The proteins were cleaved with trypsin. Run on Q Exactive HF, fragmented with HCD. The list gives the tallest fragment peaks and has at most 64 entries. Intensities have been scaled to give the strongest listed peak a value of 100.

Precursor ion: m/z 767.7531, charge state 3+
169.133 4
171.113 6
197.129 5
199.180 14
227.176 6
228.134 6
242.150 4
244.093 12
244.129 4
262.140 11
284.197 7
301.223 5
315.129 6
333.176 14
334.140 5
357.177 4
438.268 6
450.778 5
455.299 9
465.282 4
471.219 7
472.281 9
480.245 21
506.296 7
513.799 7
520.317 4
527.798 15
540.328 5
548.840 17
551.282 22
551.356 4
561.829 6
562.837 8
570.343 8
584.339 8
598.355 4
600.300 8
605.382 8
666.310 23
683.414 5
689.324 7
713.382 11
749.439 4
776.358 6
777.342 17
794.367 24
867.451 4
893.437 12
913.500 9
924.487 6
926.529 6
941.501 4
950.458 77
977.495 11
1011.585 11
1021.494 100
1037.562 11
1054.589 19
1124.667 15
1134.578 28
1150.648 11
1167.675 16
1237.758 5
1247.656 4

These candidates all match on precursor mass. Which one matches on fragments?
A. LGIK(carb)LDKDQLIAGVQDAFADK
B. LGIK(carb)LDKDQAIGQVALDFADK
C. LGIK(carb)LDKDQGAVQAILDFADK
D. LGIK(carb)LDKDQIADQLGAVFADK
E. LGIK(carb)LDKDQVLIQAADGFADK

A: LGIK(carb)LDKDQLIAGVQDAFADK. The b and y ion matches total 20 for A, 12 for B, 12 for C, 15 for D and 13 for E.

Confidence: 90%
Explained peaks: 171.113 is b2 | 199.180 is int LI-28 | 227.176 is int LI | 228.134 is int VQ | 242.150 is int QL | 244.093 is int DQ | 244.129 is y2-18 | 262.140 is y2 | 284.197 is b3 | 315.129 is int QDA | 333.176 is y3 | 334.140 is int DAF | 357.177 is int DQL | 438.268 is b4-17 | 455.299 is b4 | 480.245 is y4 | 527.798 is b9^2 | 551.282 is y5 | 551.356 is b5-17 | 584.339 is b10^2 | 666.310 is y6 | 683.414 is b6 | 776.358 is y7-18 | 777.342 is y7-17 | 794.367 is y7 | 893.437 is y8 | 926.529 is b8 | 950.458 is y9 | 1021.494 is y10 | 1037.562 is b9-17 | 1054.589 is b9 | 1134.578 is y11 | 1150.648 is b10-17 | 1167.675 is b10 | 1247.656 is y12